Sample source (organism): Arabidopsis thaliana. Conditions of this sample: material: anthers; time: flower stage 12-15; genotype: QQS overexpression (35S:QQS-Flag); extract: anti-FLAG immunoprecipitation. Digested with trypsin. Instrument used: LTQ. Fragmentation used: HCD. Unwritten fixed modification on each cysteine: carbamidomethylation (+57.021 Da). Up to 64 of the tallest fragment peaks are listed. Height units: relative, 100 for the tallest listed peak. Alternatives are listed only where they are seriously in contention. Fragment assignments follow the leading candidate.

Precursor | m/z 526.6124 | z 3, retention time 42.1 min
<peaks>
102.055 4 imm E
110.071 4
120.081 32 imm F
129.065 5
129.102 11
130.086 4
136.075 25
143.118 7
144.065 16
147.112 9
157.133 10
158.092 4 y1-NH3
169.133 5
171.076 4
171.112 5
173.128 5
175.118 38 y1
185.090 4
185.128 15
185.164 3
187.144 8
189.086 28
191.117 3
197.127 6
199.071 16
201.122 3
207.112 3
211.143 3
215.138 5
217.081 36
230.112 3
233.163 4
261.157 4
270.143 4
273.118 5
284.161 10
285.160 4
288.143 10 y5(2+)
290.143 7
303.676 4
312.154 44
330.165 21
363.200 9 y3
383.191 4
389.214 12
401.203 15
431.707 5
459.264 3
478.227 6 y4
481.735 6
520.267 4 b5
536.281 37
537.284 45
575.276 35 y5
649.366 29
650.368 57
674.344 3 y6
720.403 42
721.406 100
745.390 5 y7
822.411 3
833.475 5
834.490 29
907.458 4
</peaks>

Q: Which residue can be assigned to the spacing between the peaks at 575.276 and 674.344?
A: The step is 99.068; valine (V) has residue mass 99.068 and matches it.

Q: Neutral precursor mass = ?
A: 1576.815 Da, i.e. (m/z − 1.00728) × 3.

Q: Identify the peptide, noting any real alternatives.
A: FTGITAELAVPDSTR (98%)